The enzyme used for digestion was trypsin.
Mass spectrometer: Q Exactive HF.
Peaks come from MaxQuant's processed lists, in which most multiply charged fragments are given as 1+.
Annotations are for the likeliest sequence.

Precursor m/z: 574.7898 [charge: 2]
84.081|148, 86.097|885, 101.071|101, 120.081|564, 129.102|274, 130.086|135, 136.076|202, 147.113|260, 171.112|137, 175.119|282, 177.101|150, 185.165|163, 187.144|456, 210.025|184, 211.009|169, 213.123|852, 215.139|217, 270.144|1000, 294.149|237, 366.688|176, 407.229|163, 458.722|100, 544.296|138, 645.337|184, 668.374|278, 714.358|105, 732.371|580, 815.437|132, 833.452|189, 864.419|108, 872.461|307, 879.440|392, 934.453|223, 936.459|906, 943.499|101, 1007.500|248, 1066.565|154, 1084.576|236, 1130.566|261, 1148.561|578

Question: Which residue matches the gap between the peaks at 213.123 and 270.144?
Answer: Between the peaks lies a gap of 57.021, matching glycine (G), for which the residue mass is 57.021.

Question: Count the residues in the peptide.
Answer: 10 residues long.

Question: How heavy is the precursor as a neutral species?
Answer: Mass (neutral) 1147.565 Da, computed as (m/z − 1.00728) × 2.

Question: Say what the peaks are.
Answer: 147.113 y(1); 294.149 y(2); 407.229 y(3); 544.296 y(4); 645.337 y(5); 732.371 y(6); 366.688 y(6)²⁺; 879.440 y(7); 936.459 y(8); 1007.500 y(9); 213.123 b(2); 270.144 b(3); 129.102 y(1)-H2O; 130.086 y(1)-NH3; 668.374 y(6)-CH4SO; 714.358 y(6)-H2O; 815.437 y(7)-CH4SO; 872.461 y(8)-CH4SO; 943.499 y(9)-CH4SO; 84.081 Imm-K-NH3; 86.097 Imm-L/I; 120.081 Imm-F

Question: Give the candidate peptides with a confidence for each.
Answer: [+27.9949]-IAGFSTHLM[+15.9949]K
Reliability: probable

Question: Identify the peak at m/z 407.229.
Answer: What appears at m/z 407.229 is y(3), namely the last 3 residues (LMK), charge 1+.

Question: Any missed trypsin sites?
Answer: There are none.

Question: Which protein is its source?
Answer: Small ribosomal subunit protein eS17z (RPS17A, P49205), residues 50 to 59; the same sequence is also encoded elsewhere (other genes: 3).

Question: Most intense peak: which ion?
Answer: The peak at m/z 270.144 is assigned to b(3), which represents the first 3 residues (IAG), charge 1+.